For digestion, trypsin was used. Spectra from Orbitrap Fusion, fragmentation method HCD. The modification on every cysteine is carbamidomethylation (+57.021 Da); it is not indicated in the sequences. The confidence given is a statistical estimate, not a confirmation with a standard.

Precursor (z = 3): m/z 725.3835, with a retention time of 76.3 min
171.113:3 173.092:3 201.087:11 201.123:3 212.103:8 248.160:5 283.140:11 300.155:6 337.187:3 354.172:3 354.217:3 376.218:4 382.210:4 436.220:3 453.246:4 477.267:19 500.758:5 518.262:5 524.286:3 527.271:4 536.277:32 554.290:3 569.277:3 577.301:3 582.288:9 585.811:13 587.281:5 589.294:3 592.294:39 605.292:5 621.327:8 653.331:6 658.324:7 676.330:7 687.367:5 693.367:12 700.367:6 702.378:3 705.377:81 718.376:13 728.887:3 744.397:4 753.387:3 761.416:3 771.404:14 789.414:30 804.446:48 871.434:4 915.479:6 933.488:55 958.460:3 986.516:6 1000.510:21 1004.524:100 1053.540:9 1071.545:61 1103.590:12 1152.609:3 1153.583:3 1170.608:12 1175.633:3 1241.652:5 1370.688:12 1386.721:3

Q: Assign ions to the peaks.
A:
248.160  y(2)
376.218  y(3)
477.267  y(4)
592.294  y(5)
705.377  y(6)
804.446  y(7)
933.488  y(8)
1004.524  y(9)
1103.590  y(10)
693.367  y(13)^2
728.887  y(14)^2
201.123  b(2)
518.262  b(5)
605.292  b(6)
718.376  b(7)
789.414  b(8)
1000.510  b(10)
1071.545  b(11)
1170.608  b(12)
1241.652  b(13)
1370.688  b(14)
687.367  y(6)-18
915.479  y(8)-18
986.516  y(9)-18
337.187  b(4)-18
587.281  b(6)-18
700.367  b(7)-18
771.404  b(8)-18
1053.540  b(11)-18
1152.609  b(12)-18
1153.583  b(12)-17
577.301  a(6)
761.416  a(8)
171.113  internal-AV
173.092  internal-AE-28
201.087  internal-AE
212.103  internal-PN
283.140  internal-APN
300.155  internal-VAE
382.210  internal-PNAV
453.246  internal-PNAVA
582.288  internal-PNAVAE

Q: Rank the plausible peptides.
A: LSGPYSLAPNAVAEVIDTQTK
Confidence in the match: almost certain

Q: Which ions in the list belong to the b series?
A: b2, b5, b6, b7, b8, b10, b11, b12, b13 and b14.